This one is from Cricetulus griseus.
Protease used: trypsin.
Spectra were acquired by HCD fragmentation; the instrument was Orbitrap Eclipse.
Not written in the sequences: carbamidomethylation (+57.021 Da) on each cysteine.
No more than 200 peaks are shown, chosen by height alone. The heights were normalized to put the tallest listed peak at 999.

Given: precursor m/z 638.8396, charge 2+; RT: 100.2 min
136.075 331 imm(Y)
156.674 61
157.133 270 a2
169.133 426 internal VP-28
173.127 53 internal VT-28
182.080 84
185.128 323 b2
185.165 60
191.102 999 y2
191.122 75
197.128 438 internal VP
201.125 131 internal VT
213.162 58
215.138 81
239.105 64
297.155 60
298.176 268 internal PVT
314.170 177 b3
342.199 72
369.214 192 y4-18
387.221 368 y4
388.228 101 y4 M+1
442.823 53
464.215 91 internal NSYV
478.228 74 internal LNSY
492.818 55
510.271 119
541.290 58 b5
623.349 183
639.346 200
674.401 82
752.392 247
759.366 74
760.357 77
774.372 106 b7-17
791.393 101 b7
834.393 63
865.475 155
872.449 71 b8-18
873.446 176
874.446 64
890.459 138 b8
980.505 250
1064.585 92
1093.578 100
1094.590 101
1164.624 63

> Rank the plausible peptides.
LAELNSYVPVTA
Reliability: 99%

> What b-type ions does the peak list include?
b2, b3, b5, b7 and b8.